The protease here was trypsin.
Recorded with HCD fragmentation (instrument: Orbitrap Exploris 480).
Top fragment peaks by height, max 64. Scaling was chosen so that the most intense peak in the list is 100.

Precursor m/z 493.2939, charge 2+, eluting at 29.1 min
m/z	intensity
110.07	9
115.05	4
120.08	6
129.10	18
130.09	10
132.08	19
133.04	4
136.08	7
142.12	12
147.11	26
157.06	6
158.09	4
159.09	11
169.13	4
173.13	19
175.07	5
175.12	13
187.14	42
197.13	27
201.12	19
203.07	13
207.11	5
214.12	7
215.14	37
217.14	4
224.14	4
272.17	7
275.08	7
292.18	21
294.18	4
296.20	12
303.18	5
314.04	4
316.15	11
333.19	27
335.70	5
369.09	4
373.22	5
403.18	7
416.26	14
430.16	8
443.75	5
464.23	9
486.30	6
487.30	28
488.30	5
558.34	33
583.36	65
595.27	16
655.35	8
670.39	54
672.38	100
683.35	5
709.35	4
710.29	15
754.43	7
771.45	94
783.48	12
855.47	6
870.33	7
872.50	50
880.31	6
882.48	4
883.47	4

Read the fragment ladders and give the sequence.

From precursor m/z 493.2939 and charge 2+, the neutral mass comes to 984.573 Da.

The y series is read from the C-terminus and starts from water plus a proton (19.018):
y1 175.12: +156.10 = R
y2 303.18: +128.06 = Q
y3 416.26: +113.08 = L/I
y4 487.30: +71.04 = A
y5 558.34: +71.04 = A
y6 672.38: +114.04 = N
y7 771.45: +99.07 = V
y8 872.50: +101.05 = T
MH+ - last y ion: 113.08 = L/I

The spectrum matches ITVNAALQR, whose calculated mass is 984.572 Da. The steps do not tell L from I, so the letters chosen there are not shown by the ladders.

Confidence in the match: secure
Peaks accounted for: [(175.12, "y1+"), (303.18, "y2+"), (416.26, "y3+"), (487.30, "y4+"), (558.34, "y5+"), (672.38, "y6+"), (771.45, "y7+"), (872.50, "y8+"), (215.14, "b2+"), (158.09, "y1-NH3+"), (655.35, "y6-NH3+"), (754.43, "y7-NH3+"), (855.47, "y8-NH3+"), (197.13, "b2-H2O+"), (296.20, "b3-H2O+"), (187.14, "a2+"), (173.13, "internal TV-CO"), (201.12, "internal TV"), (214.12, "internal VN")]
Further peaks fit a co-eluting peptide: SDISPLTPR/2 at m/z 493.27, with b2+ 203.07, y2+ 272.17, b3+ 316.15, y3+ 373.22, b4+ 403.18, y4+ 486.30, y5+ 583.36, y6+ 670.39, y7+ 783.48